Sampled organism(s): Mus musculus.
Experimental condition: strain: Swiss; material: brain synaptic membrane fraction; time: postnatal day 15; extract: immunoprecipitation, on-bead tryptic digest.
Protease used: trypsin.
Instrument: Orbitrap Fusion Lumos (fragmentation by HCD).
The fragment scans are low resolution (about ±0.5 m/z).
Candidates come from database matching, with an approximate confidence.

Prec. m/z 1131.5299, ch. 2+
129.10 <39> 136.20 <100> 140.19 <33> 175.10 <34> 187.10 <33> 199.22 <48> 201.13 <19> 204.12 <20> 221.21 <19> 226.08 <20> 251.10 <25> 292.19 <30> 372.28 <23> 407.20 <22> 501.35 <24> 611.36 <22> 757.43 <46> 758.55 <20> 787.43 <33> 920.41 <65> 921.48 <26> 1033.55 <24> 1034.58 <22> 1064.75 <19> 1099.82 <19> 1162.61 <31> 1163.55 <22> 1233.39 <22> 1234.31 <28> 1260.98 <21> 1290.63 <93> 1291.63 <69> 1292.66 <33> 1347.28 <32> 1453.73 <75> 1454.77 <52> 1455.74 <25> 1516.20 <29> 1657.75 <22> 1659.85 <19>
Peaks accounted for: 136.20 is immonium Y | 175.10 is y1 | 199.22 is b2 | 757.43 is y7 | 758.55 is y7 isotope | 920.41 is y8 | 921.48 is y8 isotope | 1033.55 is y9 | 1162.61 is y10 | 1163.55 is y10 isotope | 1290.63 is y12 | 1291.63 is y12 isotope | 1453.73 is y13 | 1454.77 is y13 isotope | 1657.75 is y15
Peptide: VVYQDGFYGAEIYGGYAAYR
Probability correct: 0.99
Modifications: none
Calculated monoisotopic mass: 2261.0429 Da
Precursor mass error: +1.0 ppm
Share of listed intensity explained: 54%
Neutral mass: 2261.045 Da
Order taken from the database: Y3-D5, G6-F7, G9-A10, G14-Y19